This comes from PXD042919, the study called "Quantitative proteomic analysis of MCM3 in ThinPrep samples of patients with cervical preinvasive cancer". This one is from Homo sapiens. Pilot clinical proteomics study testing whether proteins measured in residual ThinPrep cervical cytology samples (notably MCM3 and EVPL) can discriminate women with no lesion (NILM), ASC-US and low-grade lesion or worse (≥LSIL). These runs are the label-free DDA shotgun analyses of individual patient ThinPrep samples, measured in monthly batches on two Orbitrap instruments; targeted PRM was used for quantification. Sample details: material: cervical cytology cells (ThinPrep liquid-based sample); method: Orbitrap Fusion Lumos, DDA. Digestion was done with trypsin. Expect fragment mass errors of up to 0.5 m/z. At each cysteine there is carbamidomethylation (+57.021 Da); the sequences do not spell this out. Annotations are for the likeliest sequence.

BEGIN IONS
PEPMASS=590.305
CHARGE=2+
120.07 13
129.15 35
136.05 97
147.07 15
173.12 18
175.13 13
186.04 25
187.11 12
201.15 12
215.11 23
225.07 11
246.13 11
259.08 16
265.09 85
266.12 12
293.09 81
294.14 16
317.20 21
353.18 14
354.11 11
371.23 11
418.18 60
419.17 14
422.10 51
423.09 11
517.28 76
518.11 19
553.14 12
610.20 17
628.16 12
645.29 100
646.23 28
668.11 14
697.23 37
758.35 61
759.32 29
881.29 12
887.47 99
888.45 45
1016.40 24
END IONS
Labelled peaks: [(246.13, "y2 +GR(me)"), (317.20, "y3 +A"), (418.18, "y4 +T"), (517.28, "y5 +V"), (259.08, "y5^2+"), (645.29, "y6 +Q"), (758.35, "y7 +L"), (887.47, "y8 +E"), (1016.40, "y9 +E"), (293.09, "b2 +YE"), (422.10, "b3 +E"), (265.09, "a2"), (419.17, "y4 iso1"), (423.09, "b3 iso1"), (518.11, "y5 iso1"), (759.32, "y7 iso1"), (888.45, "y8 iso1")]
Assignment: YEELQVTAGR(me)
Est. probability: 0.40
Other candidates: YEELQITAGR, 0.30
The fragments do not clearly separate these candidates.
Measured neutral mass: 1178.595 Da